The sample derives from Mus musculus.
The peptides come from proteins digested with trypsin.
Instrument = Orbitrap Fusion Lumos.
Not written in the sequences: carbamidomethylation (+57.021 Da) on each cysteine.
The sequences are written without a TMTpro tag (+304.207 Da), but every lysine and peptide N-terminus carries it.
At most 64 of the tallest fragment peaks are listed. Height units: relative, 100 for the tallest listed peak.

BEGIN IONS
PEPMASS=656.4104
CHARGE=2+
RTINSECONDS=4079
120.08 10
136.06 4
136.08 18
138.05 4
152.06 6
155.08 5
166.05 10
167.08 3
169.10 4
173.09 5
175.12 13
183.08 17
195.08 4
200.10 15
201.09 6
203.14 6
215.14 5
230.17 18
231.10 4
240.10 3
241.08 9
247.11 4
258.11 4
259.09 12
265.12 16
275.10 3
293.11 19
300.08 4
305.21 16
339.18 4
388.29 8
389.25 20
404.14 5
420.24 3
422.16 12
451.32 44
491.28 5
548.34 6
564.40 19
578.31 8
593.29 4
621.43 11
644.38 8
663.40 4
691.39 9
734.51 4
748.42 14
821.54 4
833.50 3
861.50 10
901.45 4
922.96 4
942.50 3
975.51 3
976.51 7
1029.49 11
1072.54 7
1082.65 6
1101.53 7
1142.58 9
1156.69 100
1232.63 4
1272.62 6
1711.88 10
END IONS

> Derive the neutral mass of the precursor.
Using (m/z − 1.00728) × 2, the mass is 1310.806 Da.

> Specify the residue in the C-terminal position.
Lysine, K.

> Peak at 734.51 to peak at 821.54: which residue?
The gap amounts to 87.03; the matching residue is serine (S) at residue mass 87.03.

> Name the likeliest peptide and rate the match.
GESLGIK
Match confidence: 98%
Alternative assignments: none in contention

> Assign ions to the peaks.
* 451.32 = y1+
* 564.40 = y2+
* 621.43 = y3+
* 734.51 = y4+
* 821.54 = y5+
* 491.28 = b2+
* 578.31 = b3+
* 691.39 = b4+
* 748.42 = b5+
* 861.50 = b6+
* 663.40 = a4+
* 833.50 = a6+
* 305.21 = intact tag

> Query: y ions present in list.
y1, y2, y3, y4 and y5.

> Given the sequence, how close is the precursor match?
The calculated value is m/z 656.4100, and the resulting error is +0.6 ppm.